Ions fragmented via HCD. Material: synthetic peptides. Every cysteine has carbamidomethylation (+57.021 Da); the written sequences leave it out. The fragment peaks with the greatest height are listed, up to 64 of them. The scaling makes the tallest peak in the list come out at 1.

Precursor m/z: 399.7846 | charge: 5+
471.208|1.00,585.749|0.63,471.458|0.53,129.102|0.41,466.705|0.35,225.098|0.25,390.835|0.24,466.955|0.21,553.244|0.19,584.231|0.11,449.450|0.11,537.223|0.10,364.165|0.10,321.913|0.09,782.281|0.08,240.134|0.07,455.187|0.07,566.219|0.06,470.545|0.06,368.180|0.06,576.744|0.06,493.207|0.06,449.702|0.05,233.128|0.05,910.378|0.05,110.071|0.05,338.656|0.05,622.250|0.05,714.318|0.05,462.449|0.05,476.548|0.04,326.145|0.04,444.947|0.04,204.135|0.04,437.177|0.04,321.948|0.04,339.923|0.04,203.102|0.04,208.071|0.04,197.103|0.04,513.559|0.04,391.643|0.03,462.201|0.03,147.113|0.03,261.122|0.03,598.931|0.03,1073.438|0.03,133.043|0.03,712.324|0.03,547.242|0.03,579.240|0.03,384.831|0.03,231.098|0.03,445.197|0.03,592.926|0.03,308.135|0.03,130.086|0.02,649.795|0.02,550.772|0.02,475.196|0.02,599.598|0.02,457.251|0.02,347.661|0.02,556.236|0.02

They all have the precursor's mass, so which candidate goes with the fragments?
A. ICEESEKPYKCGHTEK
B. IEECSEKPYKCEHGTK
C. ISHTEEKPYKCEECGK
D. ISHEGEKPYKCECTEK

Pick C, ISHTEEKPYKCEECGK. Matched b and y ions: 1 for A, 1 for B, 17 for C and 3 for D.

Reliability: very strong, 99%
Interpreted peaks:
y9^2+ 585.749
y1-H2O 129.102
y9^3+ 390.835
y13^3+ 553.244
y8^2+ 537.223
y3 364.165
y6 782.281
internal SHTE 455.187
y9-H2O^2+ 576.744
y4 493.207
y7 910.378
H immonium 110.071
y5 622.250
y11^2+ 714.318
y11^3+ 476.548
internal SHT 326.145
y2 204.135
y6^2+ 391.643
y1 147.113
y14^3+ 598.931
y8 1073.438
C(cam) immonium 133.043
internal SHT-H2O 308.135
y1-NH3 130.086
y10^2+ 649.795
y4-H2O 475.196